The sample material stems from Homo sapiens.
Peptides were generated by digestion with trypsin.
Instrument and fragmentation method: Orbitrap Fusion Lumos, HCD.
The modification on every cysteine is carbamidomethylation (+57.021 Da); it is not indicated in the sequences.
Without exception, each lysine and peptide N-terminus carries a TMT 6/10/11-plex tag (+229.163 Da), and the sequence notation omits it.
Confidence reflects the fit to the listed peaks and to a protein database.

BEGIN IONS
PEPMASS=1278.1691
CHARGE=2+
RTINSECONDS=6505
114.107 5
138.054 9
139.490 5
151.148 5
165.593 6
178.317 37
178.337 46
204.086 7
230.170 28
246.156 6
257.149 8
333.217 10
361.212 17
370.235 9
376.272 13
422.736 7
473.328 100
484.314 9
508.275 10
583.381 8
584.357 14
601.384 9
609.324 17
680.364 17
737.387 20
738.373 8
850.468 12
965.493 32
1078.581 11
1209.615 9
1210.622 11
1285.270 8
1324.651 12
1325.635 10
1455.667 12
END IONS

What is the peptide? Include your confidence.
1. MFTAGIDLMDMASDILQPK (99%)

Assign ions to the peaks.
230.170 = whole tag | 333.217 = a1 | 361.212 = b1 | 376.272 = y1 | 473.328 = y2 | 508.275 = b2 | 584.357 = y3-NH3 | 601.384 = y3 | 609.324 = b3 | 680.364 = b4 | 737.387 = b5 | 850.468 = b6 | 965.493 = b7 | 1078.581 = b8 | 1209.615 = b9 | 1210.622 = b9 isotope | 1324.651 = b10 | 1455.667 = b11

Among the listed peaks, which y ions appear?
y1, y2 and y3.

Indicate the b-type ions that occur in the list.
b1, b2, b3, b4, b5, b6, b7, b8, b9, b10 and b11.

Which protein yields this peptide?
Delta(3,5)-Delta(2,4)-dienoyl-CoA isomerase, mitochondrial (ECH1, Q13011), residues 113 to 131.